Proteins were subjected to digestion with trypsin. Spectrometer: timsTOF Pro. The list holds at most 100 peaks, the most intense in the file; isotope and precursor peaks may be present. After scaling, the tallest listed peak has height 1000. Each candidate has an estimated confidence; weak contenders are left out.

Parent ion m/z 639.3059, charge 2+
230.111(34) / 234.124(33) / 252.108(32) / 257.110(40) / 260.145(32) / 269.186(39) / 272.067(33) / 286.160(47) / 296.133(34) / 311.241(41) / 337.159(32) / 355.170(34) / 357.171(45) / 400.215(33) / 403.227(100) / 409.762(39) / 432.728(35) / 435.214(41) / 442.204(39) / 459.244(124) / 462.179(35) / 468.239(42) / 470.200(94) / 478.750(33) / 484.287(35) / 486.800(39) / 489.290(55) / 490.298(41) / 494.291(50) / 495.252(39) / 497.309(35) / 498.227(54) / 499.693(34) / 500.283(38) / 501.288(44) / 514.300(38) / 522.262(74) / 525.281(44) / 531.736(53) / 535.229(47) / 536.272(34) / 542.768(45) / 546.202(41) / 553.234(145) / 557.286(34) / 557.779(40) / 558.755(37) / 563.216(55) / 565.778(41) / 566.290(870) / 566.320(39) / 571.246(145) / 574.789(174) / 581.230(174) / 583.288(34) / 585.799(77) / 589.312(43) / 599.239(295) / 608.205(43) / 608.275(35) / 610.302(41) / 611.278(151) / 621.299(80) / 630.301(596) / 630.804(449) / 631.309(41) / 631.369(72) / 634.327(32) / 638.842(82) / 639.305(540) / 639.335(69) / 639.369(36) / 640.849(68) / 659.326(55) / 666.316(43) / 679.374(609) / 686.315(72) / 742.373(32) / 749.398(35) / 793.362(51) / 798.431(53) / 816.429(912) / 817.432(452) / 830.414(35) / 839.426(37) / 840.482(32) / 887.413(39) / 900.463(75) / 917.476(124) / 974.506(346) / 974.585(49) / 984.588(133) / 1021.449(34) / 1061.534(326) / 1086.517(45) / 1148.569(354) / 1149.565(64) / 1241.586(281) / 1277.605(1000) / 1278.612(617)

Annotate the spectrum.
403.227 -> y3 +LDR, 566.290 -> y4 +Y, 679.374 -> y5 +I, 816.429 -> y6 +H, 917.476 -> y7 +T, 459.244 -> y7++, 974.506 -> y8 +G, 1061.534 -> y9 +S, 1148.569 -> y10 +S, 574.789 -> y10++, 462.179 -> b5, 599.239 -> b6 +H, 798.431 -> y6-H2O, 900.463 -> y7-NH3, 478.750 -> y8-H2O++, 522.262 -> y9-H2O++, 565.778 -> y10-H2O++, 581.230 -> b6-H2O, 571.246 -> a6, 630.301 -> prec-H2O++, 639.305 -> prec++, 1277.605 -> prec, 296.133 -> int(GTH), 630.804 -> prec-H2O++ isotope, 631.309 -> prec-H2O++ 2nd isotope, 817.432 -> y6 isotope, 1149.565 -> y10 isotope, 1278.612 -> prec isotope

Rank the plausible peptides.
ESSGTHIYLDR (high)

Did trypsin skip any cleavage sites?
No missed cleavages.

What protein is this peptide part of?
Meteorin-like protein (LOC113051483, A0A6P6KHD1, Carassius auratus), residues 90 to 100; the same sequence is also encoded elsewhere (other genes: 7).

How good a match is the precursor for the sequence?
The theoretical value, m/z 639.3097, yields a relative error of -5.9 ppm.